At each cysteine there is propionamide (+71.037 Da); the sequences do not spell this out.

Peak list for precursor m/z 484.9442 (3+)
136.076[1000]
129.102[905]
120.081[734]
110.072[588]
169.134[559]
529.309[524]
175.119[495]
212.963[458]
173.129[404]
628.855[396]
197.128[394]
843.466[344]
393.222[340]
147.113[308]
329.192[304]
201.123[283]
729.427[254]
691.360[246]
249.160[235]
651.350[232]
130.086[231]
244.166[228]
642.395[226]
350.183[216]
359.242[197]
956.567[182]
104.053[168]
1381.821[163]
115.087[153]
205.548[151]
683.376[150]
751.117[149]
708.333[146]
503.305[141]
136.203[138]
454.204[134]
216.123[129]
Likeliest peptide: PVGDKLNSLTVGPR
Posterior probability: 0.99
Close rivals: none found
PTMs: none | Molecular formula: C63H109N19O20 | Calculated mass: 1451.8096 Da | Explained intensity: 31% | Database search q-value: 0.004 | Specificity: one end was not made by the enzyme | Order not shown by the fragments: P1-V2, G3-K5, T10-V11, G12-P13
Annotated peaks:
175.119 y1+
329.192 y3+
529.309 y5+
642.395 y6+
729.427 y7+
843.466 y8+
956.567 y9+
628.855 y12++
197.128 b2+
169.134 a2+

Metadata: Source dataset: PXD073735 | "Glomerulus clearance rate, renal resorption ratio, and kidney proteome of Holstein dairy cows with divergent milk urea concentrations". The sample was prepared from Bos taurus. Sample conditions: strain: German Holstein; material: kidney cortex and medulla; medium: total mixed ration, 15% crude protein. Digestion was done with trypsin. What were the spectra measured on? Q Exactive HF.